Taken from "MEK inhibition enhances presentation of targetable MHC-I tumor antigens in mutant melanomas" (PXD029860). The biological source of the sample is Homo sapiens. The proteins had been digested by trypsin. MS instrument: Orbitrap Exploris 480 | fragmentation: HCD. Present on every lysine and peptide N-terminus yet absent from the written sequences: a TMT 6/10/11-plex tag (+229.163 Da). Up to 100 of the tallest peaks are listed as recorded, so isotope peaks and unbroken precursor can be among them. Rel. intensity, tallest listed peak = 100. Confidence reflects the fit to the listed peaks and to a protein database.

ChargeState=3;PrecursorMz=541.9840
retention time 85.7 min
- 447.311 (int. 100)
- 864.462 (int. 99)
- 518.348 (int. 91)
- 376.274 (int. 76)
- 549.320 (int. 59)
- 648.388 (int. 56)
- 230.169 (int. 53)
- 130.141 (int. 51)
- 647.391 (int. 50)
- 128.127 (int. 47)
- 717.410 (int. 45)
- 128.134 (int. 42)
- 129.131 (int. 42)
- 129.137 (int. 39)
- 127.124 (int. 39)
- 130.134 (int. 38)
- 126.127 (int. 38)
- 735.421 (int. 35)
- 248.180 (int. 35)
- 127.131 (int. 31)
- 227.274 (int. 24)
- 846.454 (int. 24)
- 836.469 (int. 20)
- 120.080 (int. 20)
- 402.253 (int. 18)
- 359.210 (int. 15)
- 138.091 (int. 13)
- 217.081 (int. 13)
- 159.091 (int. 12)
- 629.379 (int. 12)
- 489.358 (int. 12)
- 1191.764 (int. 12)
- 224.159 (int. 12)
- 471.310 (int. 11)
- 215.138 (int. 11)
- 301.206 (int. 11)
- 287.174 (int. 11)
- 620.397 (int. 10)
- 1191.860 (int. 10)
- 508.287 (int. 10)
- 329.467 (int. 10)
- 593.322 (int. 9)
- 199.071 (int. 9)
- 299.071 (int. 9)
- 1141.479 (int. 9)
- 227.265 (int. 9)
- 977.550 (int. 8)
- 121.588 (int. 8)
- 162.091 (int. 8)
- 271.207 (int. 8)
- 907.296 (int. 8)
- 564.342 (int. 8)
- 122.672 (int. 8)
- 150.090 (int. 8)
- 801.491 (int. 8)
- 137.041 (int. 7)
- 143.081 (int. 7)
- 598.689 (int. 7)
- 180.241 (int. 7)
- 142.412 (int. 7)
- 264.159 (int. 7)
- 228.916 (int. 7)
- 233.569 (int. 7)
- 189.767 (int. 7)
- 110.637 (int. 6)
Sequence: ATFVSELEAAK
Certainty: 0.99
Elemental formula: C68[13C]8H124N14[15N]2O22
Monoisotopic mass: 1622.9285 Da
Precursor mass error: +1.0 ppm
Backbone bonds with an ion: 10 of 10
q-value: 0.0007
Protein: Transcriptional adapter 1 (TADA1, Q96BN2)
Location: 2-12
Order taken from the database: none
Identified fragments:
| m/z | ion |
|---|---|
| 120.080 | imm(F) |
| 126.127 | tag reporter |
| 127.124 | tag reporter |
| 127.131 | tag reporter |
| 128.127 | tag reporter |
| 128.134 | tag reporter |
| 129.131 | tag reporter |
| 129.137 | tag reporter |
| 130.134 | tag reporter |
| 130.141 | tag reporter |
| 143.081 | internal AA |
| 199.071 | internal SE-H2O |
| 217.081 | internal SE |
| 224.159 | y2(2+) |
| 230.169 | cleaved tag |
| 301.206 | b1 |
| 359.210 | y8(3+) |
| 376.274 | y1 |
| 402.253 | b2 |
| 447.311 | y2 |
| 518.348 | y3 |
| 549.320 | b3 |
| 620.397 | a4 |
| 629.379 | y4-H2O |
| 647.391 | y4 |
| 648.388 | b4 |
| 717.410 | b5-H2O |
| 735.421 | b5 |
| 836.469 | a6 |
| 846.454 | b6-H2O |
| 864.462 | b6 |
| 977.550 | b7 |